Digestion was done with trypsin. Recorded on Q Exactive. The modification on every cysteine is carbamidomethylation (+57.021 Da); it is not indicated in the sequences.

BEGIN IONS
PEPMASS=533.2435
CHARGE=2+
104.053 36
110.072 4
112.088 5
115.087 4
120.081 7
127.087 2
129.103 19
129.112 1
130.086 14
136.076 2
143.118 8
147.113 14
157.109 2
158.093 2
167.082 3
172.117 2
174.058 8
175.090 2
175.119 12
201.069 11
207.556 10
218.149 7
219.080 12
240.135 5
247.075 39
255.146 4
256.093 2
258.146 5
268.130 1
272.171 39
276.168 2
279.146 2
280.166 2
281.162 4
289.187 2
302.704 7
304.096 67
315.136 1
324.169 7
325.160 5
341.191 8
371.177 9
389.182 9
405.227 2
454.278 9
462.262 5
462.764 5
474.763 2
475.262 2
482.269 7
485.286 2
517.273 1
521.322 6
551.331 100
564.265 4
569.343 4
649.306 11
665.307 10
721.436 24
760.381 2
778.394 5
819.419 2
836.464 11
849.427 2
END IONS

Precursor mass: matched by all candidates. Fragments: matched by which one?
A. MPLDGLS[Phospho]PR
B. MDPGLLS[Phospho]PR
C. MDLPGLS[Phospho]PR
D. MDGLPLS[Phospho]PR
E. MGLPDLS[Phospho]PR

Result: D, MDGLPLS[Phospho]PR. Matched ions (b and y): 2 for A, 4 for B, 4 for C, 7 for D and 2 for E.

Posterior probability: 0.99
What each peak is: [(104.053, "M immonium"), (112.088, "R-NH3 immonium"), (129.112, "R immonium"), (157.109, "y1-H2O"), (158.093, "y1-NH3"), (175.119, "y1"), (219.080, "a2"), (247.075, "b2"), (255.146, "y2-NH3"), (272.171, "y2"), (276.168, "y5-H3PO4(2+)"), (304.096, "b3"), (325.160, "y5(2+)"), (341.191, "y3-H3PO4"), (454.278, "y4-H3PO4"), (551.331, "y5-H3PO4"), (649.306, "y5"), (721.436, "y7-H3PO4"), (819.419, "y7"), (836.464, "y8-H3PO4")]